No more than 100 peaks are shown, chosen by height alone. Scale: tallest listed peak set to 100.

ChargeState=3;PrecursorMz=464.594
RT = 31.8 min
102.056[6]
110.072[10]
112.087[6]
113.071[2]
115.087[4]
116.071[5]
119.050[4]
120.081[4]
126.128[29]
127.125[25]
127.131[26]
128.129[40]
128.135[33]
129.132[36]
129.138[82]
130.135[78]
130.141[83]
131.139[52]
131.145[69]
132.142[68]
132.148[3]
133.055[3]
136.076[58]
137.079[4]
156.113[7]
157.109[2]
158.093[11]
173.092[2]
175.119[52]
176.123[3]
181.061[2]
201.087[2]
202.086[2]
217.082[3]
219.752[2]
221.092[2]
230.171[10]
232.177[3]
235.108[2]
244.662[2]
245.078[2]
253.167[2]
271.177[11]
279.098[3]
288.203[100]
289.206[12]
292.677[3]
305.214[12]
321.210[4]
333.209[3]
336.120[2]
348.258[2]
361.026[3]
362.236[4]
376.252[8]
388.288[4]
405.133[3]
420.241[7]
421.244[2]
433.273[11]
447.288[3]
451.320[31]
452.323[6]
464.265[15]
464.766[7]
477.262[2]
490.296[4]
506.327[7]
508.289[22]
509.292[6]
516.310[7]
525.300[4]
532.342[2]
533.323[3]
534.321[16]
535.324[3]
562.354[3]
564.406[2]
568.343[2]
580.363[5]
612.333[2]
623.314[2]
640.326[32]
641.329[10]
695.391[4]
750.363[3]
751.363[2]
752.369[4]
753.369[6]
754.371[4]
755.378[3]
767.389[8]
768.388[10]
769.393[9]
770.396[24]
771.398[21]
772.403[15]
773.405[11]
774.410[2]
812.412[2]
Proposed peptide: [+304.2071]-AGTYDEK[+304.2071], 99%
Monoisotopic mass: 1390.7589 Da
Bond coverage: 6 of 6
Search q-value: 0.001
Order taken from the database: none
Annotation:
102.056  imm E
126.128  reporter ion
127.125  reporter ion
127.131  reporter ion
128.129  reporter ion
128.135  reporter ion
129.132  reporter ion
129.138  reporter ion
130.135  reporter ion
130.141  reporter ion
131.139  reporter ion
131.145  reporter ion
132.142  reporter ion
132.148  reporter ion
136.076  imm Y
137.079  imm Y M+1
305.214  whole tag
348.258  a1+
376.252  b1+
433.273  b2+
451.320  y1+
452.323  y1+ M+1
506.327  a3+
516.310  b3-H2O+
534.321  b3+
535.324  b3+ M+1
562.354  y2-H2O+
580.363  y2+
695.391  y3+
812.412  b5+

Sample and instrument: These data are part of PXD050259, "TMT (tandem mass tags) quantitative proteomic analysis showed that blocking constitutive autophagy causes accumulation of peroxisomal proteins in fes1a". The sample is from Arabidopsis thaliana. Experimental condition: material: seedlings; medium: MS solid medium. Digestion protease: trypsin. The mass spectrometer used was Q Exactive HF, with HCD as the fragmentation method.